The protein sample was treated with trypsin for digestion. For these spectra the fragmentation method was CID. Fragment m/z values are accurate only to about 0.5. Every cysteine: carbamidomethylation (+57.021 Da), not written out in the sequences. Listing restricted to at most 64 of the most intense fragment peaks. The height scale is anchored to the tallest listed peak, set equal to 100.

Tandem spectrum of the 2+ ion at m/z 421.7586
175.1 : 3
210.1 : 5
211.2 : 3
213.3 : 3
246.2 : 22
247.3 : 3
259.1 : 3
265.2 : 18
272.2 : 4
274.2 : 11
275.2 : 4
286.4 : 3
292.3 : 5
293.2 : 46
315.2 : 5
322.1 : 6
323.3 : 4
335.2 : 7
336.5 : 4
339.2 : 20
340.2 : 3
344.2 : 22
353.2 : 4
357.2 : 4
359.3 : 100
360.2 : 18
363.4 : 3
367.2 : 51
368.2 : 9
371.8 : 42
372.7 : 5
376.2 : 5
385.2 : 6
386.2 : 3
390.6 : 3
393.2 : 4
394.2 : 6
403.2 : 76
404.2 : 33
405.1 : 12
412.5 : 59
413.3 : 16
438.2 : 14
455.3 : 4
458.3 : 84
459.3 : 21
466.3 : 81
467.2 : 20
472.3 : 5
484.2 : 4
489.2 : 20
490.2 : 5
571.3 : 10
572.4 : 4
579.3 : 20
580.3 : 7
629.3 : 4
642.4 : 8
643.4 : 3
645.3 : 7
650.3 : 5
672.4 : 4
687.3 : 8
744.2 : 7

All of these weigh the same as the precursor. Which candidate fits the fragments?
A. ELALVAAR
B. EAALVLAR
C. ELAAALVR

(B)

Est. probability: 99%
Matched peaks: 175.1 -> y1 +R; 246.2 -> y2 +A; 359.3 -> y3 +L; 458.3 -> y4 +V; 571.3 -> y5 +L; 642.4 -> y6 +A; 272.2 -> b3 +EAA; 385.2 -> b4 +L; 484.2 -> b5 +V; 367.2 -> b4-H2O; 466.3 -> b5-H2O; 579.3 -> b6-H2O; 650.3 -> b7-H2O; 412.5 -> precursor-H2O 2+; 360.2 -> y3 isotope; 368.2 -> b4-H2O isotope; 459.3 -> y4 isotope; 467.2 -> b5-H2O isotope; 572.4 -> y5 isotope; 580.3 -> b6-H2O isotope; 643.4 -> y6 isotope